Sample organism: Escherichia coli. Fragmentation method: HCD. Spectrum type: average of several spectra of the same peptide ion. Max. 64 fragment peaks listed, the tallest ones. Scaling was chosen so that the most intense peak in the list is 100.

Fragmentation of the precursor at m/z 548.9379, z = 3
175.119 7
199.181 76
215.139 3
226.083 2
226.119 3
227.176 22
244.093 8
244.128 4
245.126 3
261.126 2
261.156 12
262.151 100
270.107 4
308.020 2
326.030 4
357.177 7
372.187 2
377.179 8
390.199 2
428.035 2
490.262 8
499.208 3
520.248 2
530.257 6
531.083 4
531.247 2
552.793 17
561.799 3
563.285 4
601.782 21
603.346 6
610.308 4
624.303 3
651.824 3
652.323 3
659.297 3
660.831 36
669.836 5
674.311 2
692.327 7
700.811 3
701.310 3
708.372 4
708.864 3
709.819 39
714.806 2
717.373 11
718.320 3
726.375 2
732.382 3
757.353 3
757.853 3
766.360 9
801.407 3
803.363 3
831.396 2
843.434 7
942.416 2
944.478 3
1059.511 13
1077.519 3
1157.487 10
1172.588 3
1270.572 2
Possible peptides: {"LLTDFRS[Phospho]ELLDSR": "99%"}
Modifications: phosphorylation on S7
Chemical formula: C68H114N19O26P
Calculated monoisotopic mass: 1643.7920 Da
Explained intensity: 72%
Bond coverage: 10 of 12
From protein: Glutamate decarboxylase alpha (gadA, P69908)
Order taken from the database: F5-S7
Matched peaks:
175.119: y1
199.181: a2
215.139: internal LT
227.176: b2
245.126: y2-17
262.151: y2
377.179: y3
490.262: y4
520.248: internal TDFR
552.793: y9-98^2
601.782: y9^2
603.346: y5
610.308: y10-98^2
659.297: y10^2
660.831: y11-98^2
692.327: b11^2
700.811: y11-18^2
701.310: y11-17^2
709.819: y11^2
717.373: y12-98^2
732.382: y6
757.353: y12-18^2
757.853: y12-17^2
766.360: y12^2
801.407: y7-98
944.478: b8-98